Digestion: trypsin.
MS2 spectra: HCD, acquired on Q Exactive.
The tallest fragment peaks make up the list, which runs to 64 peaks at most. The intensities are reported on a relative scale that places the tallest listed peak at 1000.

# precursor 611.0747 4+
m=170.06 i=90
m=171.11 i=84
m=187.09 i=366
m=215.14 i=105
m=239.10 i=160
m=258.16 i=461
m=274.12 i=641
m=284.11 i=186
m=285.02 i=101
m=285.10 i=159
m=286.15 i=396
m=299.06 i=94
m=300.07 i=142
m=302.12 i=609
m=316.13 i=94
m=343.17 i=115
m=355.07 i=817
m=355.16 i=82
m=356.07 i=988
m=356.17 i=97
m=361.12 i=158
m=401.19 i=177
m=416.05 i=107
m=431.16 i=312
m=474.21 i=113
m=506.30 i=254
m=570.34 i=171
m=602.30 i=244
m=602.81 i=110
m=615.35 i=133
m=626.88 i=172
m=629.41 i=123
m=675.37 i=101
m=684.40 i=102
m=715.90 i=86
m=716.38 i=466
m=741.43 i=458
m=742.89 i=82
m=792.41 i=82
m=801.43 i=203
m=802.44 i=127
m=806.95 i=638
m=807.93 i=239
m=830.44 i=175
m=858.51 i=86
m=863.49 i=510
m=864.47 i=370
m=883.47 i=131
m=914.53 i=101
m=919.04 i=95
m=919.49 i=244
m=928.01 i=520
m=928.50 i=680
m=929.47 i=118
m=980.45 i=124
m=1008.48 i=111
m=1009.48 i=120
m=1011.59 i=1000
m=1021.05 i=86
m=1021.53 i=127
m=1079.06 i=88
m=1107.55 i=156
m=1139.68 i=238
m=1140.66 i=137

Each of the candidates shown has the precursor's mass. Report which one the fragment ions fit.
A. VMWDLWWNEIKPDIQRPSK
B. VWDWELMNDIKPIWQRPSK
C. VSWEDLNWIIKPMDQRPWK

Answer B: VWDWELMNDIKPIWQRPSK.

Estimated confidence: firm, 99%
Assigned peaks: y5 = 615.35; y6 = 801.43; y7 = 914.53; y8 = 1011.59; y8^2 = 506.30; y9 = 1139.68; y9^2 = 570.34; y10^2 = 626.88; y11^2 = 684.40; y12^2 = 741.43; y13^2 = 806.95; y14^2 = 863.49; y15^2 = 928.01; y16^2 = 1021.05; b2 = 286.15; b3 = 401.19; y15-NH3^2 = 919.49; a2 = 258.16; internal NDI = 343.17; internal MND = 361.12; internal DWE = 431.16; y15^2 iso1 = 928.50